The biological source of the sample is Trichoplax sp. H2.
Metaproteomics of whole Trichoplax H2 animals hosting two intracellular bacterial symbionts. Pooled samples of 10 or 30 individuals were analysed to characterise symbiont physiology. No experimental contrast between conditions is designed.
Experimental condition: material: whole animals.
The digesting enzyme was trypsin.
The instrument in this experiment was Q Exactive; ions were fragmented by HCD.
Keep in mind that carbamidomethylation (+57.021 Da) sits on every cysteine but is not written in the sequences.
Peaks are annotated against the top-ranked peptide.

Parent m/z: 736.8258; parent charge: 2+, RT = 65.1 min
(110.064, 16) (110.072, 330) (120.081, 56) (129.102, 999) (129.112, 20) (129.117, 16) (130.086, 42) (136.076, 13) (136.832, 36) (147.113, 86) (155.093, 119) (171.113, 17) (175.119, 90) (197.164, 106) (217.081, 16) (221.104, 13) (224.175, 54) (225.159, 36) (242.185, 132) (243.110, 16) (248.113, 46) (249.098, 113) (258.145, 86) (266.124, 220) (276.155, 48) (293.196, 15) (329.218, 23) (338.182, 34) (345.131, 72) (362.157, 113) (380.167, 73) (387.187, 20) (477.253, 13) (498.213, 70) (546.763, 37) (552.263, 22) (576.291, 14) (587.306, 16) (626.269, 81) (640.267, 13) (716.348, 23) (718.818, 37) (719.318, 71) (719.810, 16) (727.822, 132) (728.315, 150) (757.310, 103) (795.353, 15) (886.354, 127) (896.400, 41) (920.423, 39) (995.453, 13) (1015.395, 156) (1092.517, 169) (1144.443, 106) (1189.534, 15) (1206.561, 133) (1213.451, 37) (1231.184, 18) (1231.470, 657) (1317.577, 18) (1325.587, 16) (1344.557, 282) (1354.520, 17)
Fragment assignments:
y1 +R: 175.119
y2 +Y: 338.182
y3 +C: 498.213
y4 +Q: 626.269
y5 +M: 757.310
y6 +E: 886.354
y7 +E: 1015.395
y8 +E: 1144.443
y9 +S: 1231.470
y10 +L: 1344.557
b2 +KL: 242.185
b3 +S: 329.218
b5 +EE: 587.306
b6 +E: 716.348
y9-18: 1213.451
b2-18: 224.175
b2-17: 225.159
parent-18^2+: 727.822
parent-17^2+: 728.315
SE internal: 217.081
R immonium: 129.112
Y immonium: 136.076
Candidate sequences: {"KLSEEEMQCYR": 0.99}
Modified residues: only the fixed ones; Monoisotopic mass: 1471.6436 Da; Precursor error: -4.4 ppm; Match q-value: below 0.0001; From protein: AB hydrolase-1 domain-containing protein (TRIADDRAFT_64295, B3S950)
Probable second peptide in the scan: HQNPVTNEFEEK (2+), giving y1 147.113, b2 266.124, y2 276.155, b3 380.167, y4 552.263, b5 576.291, y6 795.353, y7 896.400, b8 920.423, y9 1092.517, y10 1206.561